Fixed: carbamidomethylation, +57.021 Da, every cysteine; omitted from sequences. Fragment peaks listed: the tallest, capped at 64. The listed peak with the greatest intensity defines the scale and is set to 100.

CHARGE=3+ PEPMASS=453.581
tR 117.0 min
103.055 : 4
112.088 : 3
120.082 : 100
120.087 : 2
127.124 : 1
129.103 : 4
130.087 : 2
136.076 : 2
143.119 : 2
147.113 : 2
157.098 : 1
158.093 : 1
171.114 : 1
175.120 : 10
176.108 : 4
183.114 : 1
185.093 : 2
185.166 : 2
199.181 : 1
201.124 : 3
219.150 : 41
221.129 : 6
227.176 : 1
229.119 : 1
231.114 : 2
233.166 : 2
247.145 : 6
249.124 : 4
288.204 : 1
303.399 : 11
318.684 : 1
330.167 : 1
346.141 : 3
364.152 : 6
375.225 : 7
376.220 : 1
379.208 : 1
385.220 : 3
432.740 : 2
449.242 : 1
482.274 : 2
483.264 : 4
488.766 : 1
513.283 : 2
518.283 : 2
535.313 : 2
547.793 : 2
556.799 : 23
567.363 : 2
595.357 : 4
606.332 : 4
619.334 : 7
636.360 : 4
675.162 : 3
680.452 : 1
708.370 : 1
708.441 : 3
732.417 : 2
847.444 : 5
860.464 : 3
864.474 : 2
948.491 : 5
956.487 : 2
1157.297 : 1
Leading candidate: FVFTDITFGRR (99%)
Backbone bonds with an ion: 8 of 10
Organism: Drosophila melanogaster
Measured neutral mass: 1357.721 Da
Order not fixed by the main ion series: F8-R10
Peak labels:
103.055 : 4 = ?
112.088 : 3 = immonium R-NH3
120.082 : 100 = immonium F
120.087 : 2 = ?
127.124 : 1 = ?
129.103 : 4 = ?
130.087 : 2 = ?
136.076 : 2 = ?
143.119 : 2 = ?
147.113 : 2 = ?
157.098 : 1 = ?
158.093 : 1 = y1-NH3+
171.114 : 1 = ?
175.120 : 10 = y1+
176.108 : 4 = ?
183.114 : 1 = ?
185.093 : 2 = ?
185.166 : 2 = ?
199.181 : 1 = ?
201.124 : 3 = internal DI-CO
219.150 : 41 = a2+
221.129 : 6 = internal FT-CO
227.176 : 1 = ?
229.119 : 1 = internal DI
231.114 : 2 = internal FT-H2O
233.166 : 2 = ?
247.145 : 6 = b2+
249.124 : 4 = internal FT
288.204 : 1 = ?
303.399 : 11 = ?
318.684 : 1 = y5++
330.167 : 1 = internal TDI
346.141 : 3 = internal FTD-H2O
364.152 : 6 = internal FTD
375.225 : 7 = y6++
376.220 : 1 = ?
379.208 : 1 = ?
385.220 : 3 = ?
432.740 : 2 = y7++
449.242 : 1 = ?
482.274 : 2 = ?
483.264 : 4 = y8++
488.766 : 1 = ?
513.283 : 2 = ?
518.283 : 2 = y4-NH3+
535.313 : 2 = y4+
547.793 : 2 = y9-H2O++
556.799 : 23 = y9++
567.363 : 2 = ?
595.357 : 4 = ?
606.332 : 4 = y10++
619.334 : 7 = y5-NH3+
636.360 : 4 = y5+
675.162 : 3 = ?
680.452 : 1 = ?
708.370 : 1 = ?
708.441 : 3 = ?
732.417 : 2 = y6-NH3+
847.444 : 5 = y7-NH3+
860.464 : 3 = ?
864.474 : 2 = y7+
948.491 : 5 = y8-NH3+
956.487 : 2 = ?
1157.297 : 1 = ?

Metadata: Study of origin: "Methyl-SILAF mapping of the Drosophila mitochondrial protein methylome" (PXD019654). Species: Drosophila melanogaster. The protease here was trypsin. Fragmentation technique: HCD.